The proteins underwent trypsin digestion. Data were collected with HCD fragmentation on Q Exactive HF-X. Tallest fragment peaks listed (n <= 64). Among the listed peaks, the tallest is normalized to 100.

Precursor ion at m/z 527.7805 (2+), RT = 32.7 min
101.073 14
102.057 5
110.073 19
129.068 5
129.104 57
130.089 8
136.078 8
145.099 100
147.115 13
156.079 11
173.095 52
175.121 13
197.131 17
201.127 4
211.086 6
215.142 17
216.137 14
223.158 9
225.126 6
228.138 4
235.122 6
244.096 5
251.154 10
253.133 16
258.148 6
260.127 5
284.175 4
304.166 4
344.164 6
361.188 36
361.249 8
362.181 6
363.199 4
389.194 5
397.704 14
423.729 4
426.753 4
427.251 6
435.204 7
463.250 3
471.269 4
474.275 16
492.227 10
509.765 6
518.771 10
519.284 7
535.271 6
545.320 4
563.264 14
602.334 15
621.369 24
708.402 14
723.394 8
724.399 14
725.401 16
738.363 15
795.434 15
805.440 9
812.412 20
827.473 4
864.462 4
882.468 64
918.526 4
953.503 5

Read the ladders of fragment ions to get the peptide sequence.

A precursor at m/z 527.7805 with charge 2+ means a neutral mass of 1053.546 Da.

y series read C-terminus first; origin at water plus a proton (19.018):
y1 147.115: +128.097 = K
y3 361.249: +214.134 = possibly L/I + T
y5 621.369: +260.120 = possibly L/I + M(+15.99), or P + Y
y6 708.402: +87.033 = S
y7 795.434: +87.032 = S
y8 882.468: +87.034 = S
y9 953.503: +71.035 = A
Mass difference, last y ion to MH+: 101.05 = T

b series, N-terminal residue first, counted from a proton (1.007):
b2 173.095: +172.088 = possibly A + T
b3 260.127: +87.032 = S

Reading, N- to C-terminus: TASSS<gap 260.120><gap 214.134>K (unresolved stretches are given as masses).

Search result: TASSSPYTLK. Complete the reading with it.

PY weighs 260.116, for the gap of 260.120.
TL weighs 214.132, for the gap of 214.134.
Peptide mass: 1053.534 Da (calculated).

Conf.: 99%
Ions assigned:
129.104 → y1-H2O
130.089 → y1-NH3
136.078 → imm. Y
145.099 → a2
147.115 → y1
173.095 → b2
260.127 → b3
361.249 → y3
518.771 → p-H2O^2
621.369 → y5
708.402 → y6
795.434 → y7
864.462 → y8-H2O
882.468 → y8
953.503 → y9